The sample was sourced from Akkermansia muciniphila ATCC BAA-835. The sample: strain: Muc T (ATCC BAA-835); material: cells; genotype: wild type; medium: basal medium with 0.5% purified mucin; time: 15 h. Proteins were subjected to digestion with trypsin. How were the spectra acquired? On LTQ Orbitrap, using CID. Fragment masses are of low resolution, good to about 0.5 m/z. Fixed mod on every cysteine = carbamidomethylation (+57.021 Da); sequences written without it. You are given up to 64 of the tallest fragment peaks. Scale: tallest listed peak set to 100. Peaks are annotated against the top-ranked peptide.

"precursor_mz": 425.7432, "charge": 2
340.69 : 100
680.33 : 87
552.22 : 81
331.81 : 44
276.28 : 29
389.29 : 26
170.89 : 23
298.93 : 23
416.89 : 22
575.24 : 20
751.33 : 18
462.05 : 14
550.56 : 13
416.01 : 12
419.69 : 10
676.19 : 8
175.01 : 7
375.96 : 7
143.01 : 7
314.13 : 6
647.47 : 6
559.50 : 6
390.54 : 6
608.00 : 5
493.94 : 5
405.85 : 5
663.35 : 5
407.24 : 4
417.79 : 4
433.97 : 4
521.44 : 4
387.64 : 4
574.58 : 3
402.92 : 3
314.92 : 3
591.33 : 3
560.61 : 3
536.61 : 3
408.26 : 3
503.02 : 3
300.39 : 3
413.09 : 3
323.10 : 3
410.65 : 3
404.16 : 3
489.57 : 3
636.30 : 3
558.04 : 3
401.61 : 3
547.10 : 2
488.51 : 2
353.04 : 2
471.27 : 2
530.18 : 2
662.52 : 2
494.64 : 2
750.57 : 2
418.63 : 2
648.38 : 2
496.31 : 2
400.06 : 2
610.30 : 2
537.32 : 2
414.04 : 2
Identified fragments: y1 +R at 175.01 | y2 +T at 276.28 | y3 +L at 389.29 | y4 +Y at 552.22 | y5 +Q at 680.33 | y5^2 at 340.69 | y6 +A at 751.33 | b2 +VA at 170.89 | b3 +Q at 298.93 | b4 +Y at 462.05 | b5 +L at 575.24 | b6 +T at 676.19 | y5-18^2 at 331.81 | a2 at 143.01 | p-18^2 at 416.89
Proposed peptide: VAQYLTR, near certain
Formula: C38H63N11O11; Calculated mass: 849.4709 Da; Cleavages seen: 6 of 6; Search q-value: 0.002; From protein: 6-phosphofructokinase (Amuc_0210, B2UMA5); Position in protein: 227-233; Taxon: Akkermansia muciniphila; Precursor neutral mass: 849.472 Da; Residues whose order the peaks leave open: none